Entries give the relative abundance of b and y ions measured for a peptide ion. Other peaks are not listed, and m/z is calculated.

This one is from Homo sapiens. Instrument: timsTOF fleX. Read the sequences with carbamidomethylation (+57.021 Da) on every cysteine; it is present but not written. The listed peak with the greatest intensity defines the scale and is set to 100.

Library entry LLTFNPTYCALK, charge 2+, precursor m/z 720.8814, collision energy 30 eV
(260.197 34) <y2>
(328.223 57) <b3>
(331.234 43) <y3>
(475.292 52) <b4>
(491.265 13) <y4>
(589.334 58) <b5>
(654.328 41) <y5>
(686.387 9) <b6>
(755.376 32) <y6>
(852.428 100) <y7>
(950.498 41) <b8>
(966.471 77) <y8>
(1110.529 38) <b9>
(1113.540 33) <y9>
(1214.587 47) <y10>
(1327.672 7) <y11>

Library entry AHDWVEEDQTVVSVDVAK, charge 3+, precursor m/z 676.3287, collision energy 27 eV
(408.745 61) <y8 2+>
(432.245 41) <y4>
(510.210 34) <b4>
(531.314 42) <y5>
(555.728 31) <b9 2+>
(606.252 42) <b10 2+>
(609.278 37) <b5>
(618.346 42) <y6>
(645.333 42) <y12 2+>
(655.786 30) <b11 2+>
(717.414 100) <y7>
(738.321 23) <b6>
(816.483 20) <y8>
(855.884 37) <b15 2+>
(867.363 34) <b7>
(909.941 43) <y16 2+>
(917.530 13) <y9>
(982.390 22) <b8>
(1110.449 20) <b9>
(1211.496 6) <b10>

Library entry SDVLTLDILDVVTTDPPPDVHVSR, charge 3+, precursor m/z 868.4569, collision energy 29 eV
(302.135 26) <b3>
(415.219 57) <b4>
(498.278 94) <y4>
(502.270 100) <y9 2+>
(516.266 24) <b5>
(629.350 28) <b6>
(660.831 69) <y12 2+>
(988.010 58) <y18 2+>
(1003.532 62) <y9>
(1044.552 51) <y19 2+>
(1095.076 75) <y20 2+>
(1151.618 42) <y21 2+>
(1184.641 58) <b11>

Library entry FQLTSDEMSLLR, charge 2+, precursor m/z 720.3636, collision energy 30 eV
(276.134 74) <b2>
(389.218 45) <b3>
(401.287 21) <y3>
(488.319 82) <y4>
(490.266 71) <b4>
(577.298 28) <b5>
(619.360 20) <y5>
(692.325 70) <b6>
(748.402 68) <y6>
(863.429 48) <y7>
(950.461 59) <y8>
(952.408 10) <b8>
(1051.509 100) <y9>
(1152.524 39) <b10>
(1164.593 31) <y10>

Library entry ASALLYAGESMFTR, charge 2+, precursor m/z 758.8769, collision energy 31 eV
(230.114 77) <b3>
(343.198 69) <b4>
(423.235 40) <y3>
(456.282 86) <b5>
(554.276 46) <y4>
(619.345 88) <b6>
(641.308 50) <y5>
(690.382 41) <b7>
(747.404 44) <b8>
(770.350 45) <y6>
(827.372 48) <y7>
(876.446 43) <b9>
(898.409 100) <y8>
(963.478 7) <b10>
(1061.472 62) <y9>
(1094.519 37) <b11>
(1174.556 30) <y10>

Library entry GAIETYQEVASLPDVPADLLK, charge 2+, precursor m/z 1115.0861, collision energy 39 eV
(472.240 25) <b5>
(488.308 63) <y4>
(559.345 34) <y5>
(635.304 66) <b6>
(656.398 100) <y6>
(763.362 42) <b7>
(892.405 100) <b8>
(967.546 24) <y9>
(991.473 26) <b9>
(1062.510 47) <b10>
(1080.630 42) <y10>
(1149.542 71) <b11>
(1167.662 50) <y11>
(1238.699 57) <y12>
(1262.626 48) <b12>
(1337.767 40) <y13>
(1573.774 17) <b15>

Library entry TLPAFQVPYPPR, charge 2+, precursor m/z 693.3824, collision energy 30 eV
(369.224 100) <y3>
(530.297 48) <b5>
(629.341 59) <y5>
(728.409 46) <y6>
(757.424 49) <b7>
(856.468 31) <y7>
(1003.536 62) <y8>
(1017.540 35) <b9>
(1074.573 50) <y9>
(1171.626 41) <y10>

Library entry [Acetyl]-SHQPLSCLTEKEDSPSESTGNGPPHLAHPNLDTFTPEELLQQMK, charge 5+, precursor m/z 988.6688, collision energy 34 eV
(395.167 63) <b3>
(558.292 100) <y9 2+>
(889.481 17) <y7>
(952.477 56) <y16 2+>
(1018.524 53) <y8>
(1115.577 74) <y9>
(1216.624 81) <y10>